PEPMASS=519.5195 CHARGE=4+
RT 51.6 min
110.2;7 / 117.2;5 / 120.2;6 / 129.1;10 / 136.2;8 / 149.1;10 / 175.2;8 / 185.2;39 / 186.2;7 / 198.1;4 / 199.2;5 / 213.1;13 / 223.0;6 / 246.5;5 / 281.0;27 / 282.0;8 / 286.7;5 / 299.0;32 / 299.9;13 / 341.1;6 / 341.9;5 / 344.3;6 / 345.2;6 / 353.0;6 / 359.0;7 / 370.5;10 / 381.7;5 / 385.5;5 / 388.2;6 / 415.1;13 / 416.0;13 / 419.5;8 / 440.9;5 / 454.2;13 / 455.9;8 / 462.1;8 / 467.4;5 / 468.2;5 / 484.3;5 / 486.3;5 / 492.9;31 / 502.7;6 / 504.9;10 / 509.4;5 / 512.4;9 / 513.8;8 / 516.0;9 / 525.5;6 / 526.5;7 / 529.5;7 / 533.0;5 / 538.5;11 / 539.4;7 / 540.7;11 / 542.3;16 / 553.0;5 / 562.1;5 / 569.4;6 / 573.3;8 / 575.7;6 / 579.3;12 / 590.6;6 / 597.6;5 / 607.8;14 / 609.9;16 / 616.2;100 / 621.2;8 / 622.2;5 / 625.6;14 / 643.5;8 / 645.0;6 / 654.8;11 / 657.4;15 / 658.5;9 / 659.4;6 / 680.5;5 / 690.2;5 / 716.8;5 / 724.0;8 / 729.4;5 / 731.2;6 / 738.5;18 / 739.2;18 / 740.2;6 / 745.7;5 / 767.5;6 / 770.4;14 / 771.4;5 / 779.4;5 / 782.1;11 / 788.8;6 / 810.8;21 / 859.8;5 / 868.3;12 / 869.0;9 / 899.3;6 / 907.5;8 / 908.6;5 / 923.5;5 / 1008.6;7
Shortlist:
1. IVQDGSPEKLTHLDGFYR - 99%
Modifications: none
Molecular formula: C93H143N25O29
Error: +0.3 ppm
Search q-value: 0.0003
Precursor neutral mass: 2074.049 Da
Peaks accounted for:
a2	185.2
y12^3	492.9
y14^2	810.8
y12^2	738.5
y4	542.3
y5	657.4
y10^2	625.6
y6	770.4
b2	213.1
y15^2	868.3
y15^3	579.3
y13^2	782.1
y14^3	540.7
y8^2	504.9
y1	175.2
y7	907.5
imm(Y)	136.2
y8	1008.6
imm(H)	110.2
imm(F)	120.2
b14^2	767.5
y7+i	908.6
y6+i	771.4

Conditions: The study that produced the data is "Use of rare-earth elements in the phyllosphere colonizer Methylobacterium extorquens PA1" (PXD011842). Derived from Methylorubrum extorquens PA1. Cells lysed in 8 M urea by sonication, reduced with TCEP, alkylated with iodoacetamide, trypsin-digested, C18-desalted; nanoLC on a 50 cm EASY-Spray C18 column, Orbitrap Fusion DDA top-speed with HCD and ion-trap MS2. Recorded for this sample: strain: PA1; material: bacterial cells. Proteolysis was carried out with trypsin. How were the spectra acquired? On Orbitrap Fusion, using HCD. MS2 resolution: low (0.5 m/z tolerance).